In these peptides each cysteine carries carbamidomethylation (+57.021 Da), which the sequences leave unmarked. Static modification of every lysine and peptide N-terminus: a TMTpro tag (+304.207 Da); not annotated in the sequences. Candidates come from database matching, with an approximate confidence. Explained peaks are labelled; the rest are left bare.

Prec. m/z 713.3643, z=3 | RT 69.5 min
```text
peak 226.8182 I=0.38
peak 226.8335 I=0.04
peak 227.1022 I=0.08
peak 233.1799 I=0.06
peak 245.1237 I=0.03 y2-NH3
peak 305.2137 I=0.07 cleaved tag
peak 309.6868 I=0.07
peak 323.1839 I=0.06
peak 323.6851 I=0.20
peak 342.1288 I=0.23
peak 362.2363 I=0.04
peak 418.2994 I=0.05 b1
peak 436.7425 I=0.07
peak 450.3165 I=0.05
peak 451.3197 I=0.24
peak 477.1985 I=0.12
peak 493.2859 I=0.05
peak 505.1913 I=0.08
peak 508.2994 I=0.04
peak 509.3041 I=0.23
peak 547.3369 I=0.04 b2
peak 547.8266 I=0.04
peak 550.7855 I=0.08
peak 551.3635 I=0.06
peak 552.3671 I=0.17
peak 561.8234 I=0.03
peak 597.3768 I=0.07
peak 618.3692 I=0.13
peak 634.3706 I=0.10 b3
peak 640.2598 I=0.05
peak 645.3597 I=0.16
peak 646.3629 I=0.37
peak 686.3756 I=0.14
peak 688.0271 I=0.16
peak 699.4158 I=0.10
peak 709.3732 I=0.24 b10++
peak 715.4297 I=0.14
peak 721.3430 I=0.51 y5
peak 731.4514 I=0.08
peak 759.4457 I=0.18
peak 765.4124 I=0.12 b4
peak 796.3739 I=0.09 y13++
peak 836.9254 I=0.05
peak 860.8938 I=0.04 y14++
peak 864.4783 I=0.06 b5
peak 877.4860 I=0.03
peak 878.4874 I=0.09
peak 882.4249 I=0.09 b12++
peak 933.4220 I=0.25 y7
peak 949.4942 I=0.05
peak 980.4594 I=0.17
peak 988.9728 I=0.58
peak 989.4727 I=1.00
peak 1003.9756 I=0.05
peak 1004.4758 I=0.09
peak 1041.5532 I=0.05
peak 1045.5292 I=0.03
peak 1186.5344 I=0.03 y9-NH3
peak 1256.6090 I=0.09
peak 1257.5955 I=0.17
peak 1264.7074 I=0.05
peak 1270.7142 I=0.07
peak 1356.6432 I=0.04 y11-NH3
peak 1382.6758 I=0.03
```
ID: IESMVANRPDWCISR
ID confidence: very strong
PTMs: only the fixed ones; Molecular formula: C85[13C]7H149N25[15N]2O27S2; Intensity explained: 21%; Cleavages seen: 8 of 14; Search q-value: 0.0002; Measured neutral mass: 2137.071 Da

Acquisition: The digest was prepared with trypsin. The spectra were recorded on Orbitrap Fusion Lumos.